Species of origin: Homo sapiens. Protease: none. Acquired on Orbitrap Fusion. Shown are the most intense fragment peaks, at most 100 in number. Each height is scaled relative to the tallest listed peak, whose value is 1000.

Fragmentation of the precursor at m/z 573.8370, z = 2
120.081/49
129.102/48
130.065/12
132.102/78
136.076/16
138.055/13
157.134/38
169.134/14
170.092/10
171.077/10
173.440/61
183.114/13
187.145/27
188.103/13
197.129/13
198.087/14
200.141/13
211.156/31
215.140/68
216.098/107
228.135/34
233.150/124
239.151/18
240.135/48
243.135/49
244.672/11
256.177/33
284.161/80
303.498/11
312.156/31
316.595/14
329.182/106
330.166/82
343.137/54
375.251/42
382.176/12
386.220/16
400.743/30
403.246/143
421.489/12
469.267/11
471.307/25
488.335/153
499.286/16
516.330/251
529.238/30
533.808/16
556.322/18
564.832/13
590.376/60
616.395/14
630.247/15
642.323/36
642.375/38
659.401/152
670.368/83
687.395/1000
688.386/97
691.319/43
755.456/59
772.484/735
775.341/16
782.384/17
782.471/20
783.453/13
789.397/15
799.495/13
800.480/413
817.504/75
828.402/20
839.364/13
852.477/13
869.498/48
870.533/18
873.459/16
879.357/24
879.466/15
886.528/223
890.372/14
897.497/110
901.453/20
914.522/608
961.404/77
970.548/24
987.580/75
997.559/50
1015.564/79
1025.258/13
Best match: RVFIGNLNTL - almost certain
Mods: none; Explained intensity: 77%; Cleavages seen: 7 of 9; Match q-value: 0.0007; Precursor neutral mass: 1145.659 Da
Labelled peaks:
ion	m/z
F immonium	120.081
y1	132.102
NT-28 internal	188.103
NT-18 internal	198.087
NL-28 internal	200.141
y2-18	215.140
NT internal	216.098
NL internal	228.135
y2	233.150
b2-17	239.151
b2	256.177
y3-18	329.182
y3-17	330.166
a3	375.251
b3-17	386.220
b7^2	400.743
b3	403.246
a4	488.335
b9-18^2	499.286
b4	516.330
b5-17	556.322
prec-18^2	564.832
a6	659.401
b6-17	670.368
b6	687.395
a7	772.484
b7-18	782.471
b7-17	783.453
b7	800.480
a8	886.528
b8-17	897.497
b8	914.522
a9	987.580
b9-18	997.559
b9	1015.564